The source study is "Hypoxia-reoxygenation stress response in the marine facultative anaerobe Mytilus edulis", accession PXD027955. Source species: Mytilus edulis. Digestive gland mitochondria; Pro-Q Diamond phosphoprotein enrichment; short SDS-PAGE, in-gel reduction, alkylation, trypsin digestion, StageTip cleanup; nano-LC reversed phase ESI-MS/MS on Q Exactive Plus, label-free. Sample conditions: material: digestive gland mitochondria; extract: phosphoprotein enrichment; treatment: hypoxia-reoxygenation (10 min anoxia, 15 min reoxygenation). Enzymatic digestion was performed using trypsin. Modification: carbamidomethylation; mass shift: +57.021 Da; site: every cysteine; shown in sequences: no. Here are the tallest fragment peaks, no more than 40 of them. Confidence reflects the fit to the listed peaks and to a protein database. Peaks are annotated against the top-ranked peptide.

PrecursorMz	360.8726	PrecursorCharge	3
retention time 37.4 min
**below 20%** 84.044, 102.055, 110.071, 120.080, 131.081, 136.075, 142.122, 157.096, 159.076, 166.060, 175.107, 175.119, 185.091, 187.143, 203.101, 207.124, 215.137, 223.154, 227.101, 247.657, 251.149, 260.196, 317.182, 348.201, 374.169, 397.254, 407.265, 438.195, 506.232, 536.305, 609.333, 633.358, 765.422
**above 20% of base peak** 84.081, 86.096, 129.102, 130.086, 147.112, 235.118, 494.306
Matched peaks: 84.081 -> K-NH3 immonium, 86.096 -> L/I immonium, 110.071 -> H immonium, 129.102 -> y1-H2O, 130.086 -> y1-NH3, 131.081 -> TG-CO internal, 147.112 -> y1, 157.096 -> GV internal, 159.076 -> TG internal, 175.107 -> TT-CO internal, 185.091 -> TT-H2O internal, 187.143 -> a2, 203.101 -> TT internal, 207.124 -> PH-CO internal, 215.137 -> b2, 223.154 -> HI-CO internal, 235.118 -> PH internal, 247.657 -> y4²⁺, 251.149 -> HI internal, 260.196 -> y2, 348.201 -> PHI internal, 397.254 -> y3, 494.306 -> y4, 609.333 -> y5, 765.422 -> y7
Rank 1: ITTGVDPHIK - high
Calculated monoisotopic mass: 1079.5975 Da; Intensity explained: 80%; Observed mass: 1079.596 Da; Residues whose order the peaks leave open: I1-T2, G4-V5